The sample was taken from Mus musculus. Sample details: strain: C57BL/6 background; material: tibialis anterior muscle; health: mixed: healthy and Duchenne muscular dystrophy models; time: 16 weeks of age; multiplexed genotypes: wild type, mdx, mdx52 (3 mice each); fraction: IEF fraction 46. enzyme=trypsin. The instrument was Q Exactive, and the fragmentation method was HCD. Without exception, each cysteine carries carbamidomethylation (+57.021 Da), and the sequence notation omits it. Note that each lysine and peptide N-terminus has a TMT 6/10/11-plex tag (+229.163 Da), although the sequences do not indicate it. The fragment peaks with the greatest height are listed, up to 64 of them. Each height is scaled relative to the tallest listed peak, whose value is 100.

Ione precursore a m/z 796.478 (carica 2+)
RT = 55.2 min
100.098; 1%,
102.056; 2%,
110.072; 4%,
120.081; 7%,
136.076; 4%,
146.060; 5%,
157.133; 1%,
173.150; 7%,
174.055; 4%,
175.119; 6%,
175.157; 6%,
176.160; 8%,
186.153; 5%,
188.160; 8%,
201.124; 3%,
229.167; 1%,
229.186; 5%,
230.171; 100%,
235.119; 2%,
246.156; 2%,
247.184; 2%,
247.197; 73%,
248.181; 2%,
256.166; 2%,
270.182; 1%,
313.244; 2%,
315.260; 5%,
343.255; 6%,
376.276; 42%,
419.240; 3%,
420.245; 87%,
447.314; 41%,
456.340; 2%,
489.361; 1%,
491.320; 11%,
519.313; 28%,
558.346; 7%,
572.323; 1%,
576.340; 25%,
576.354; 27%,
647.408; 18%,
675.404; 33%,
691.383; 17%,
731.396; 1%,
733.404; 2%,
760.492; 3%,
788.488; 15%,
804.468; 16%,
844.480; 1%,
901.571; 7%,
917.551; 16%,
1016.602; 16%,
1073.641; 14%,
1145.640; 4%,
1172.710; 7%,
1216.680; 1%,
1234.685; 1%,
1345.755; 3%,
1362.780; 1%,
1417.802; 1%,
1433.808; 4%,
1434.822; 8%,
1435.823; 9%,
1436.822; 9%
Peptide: W(+3.99)VGVILDEAK (good, 90%)
Mods: oxidation to kynurenine on W1
Elemental formula: C68[13C]8H124N14[15N]2O20
Calculated monoisotopic mass: 1590.9387 Da
Intensity explained: 71%
Backbone bonds with an ion: 9 of 9
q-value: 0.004
Source protein: Dynactin subunit 1 (Dctn1, O08788)
Organism: Mus musculus
Precursor neutral mass: 1590.941 Da
Order taken from the database: none
Peaks accounted for: 102.056: immonium E, 230.171: whole tag, 256.166: int. VGV, 270.182: int. GVI, 376.276: y1, 420.245: b1, 447.314: y2, 491.320: a2, 519.313: b2, 558.346: y3-H2O, 576.340: b3, 576.354: y3, 647.408: a4, 675.404: b4, 691.383: y4, 760.492: a5, 788.488: b5, 804.468: y5, 901.571: b6, 917.551: y6, 1016.602: b7, 1073.641: y8, 1145.640: b8, 1172.710: y9, 1216.680: b9